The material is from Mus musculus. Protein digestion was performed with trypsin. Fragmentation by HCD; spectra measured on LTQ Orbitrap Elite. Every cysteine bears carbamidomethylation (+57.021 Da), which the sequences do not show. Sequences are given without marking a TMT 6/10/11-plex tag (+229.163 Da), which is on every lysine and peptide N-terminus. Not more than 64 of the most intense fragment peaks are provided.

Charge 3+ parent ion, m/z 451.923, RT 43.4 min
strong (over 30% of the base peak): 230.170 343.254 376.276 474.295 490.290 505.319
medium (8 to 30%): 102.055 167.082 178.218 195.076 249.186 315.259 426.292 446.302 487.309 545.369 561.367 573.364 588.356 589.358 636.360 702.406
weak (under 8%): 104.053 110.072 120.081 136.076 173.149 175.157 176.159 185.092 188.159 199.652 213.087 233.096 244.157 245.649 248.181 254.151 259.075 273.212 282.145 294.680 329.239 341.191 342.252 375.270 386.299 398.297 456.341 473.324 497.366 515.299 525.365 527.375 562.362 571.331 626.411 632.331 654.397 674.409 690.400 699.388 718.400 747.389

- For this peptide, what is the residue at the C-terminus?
  The residue is lysine (K).

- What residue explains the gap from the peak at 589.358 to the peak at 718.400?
  The gap equals 129.042 and corresponds to glutamate (E), which has a residue mass of 129.043.

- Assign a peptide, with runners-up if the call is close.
  LM[Oxidation]VEMEK (confident)

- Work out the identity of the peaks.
  102.055 [imm E] | 104.053 [imm M] | 230.170 [whole tag] | 244.157 [y2-18^2] | 315.259 [a1] | 343.254 [b1] | 376.276 [y1] | 426.292 [b2-64] | 487.309 [y2-18] | 490.290 [b2] | 505.319 [y2] | 561.367 [a3] | 589.358 [b3] | 636.360 [y3] | 718.400 [b4] | 747.389 [y4-18]

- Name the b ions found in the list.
  b1, b2, b3 and b4.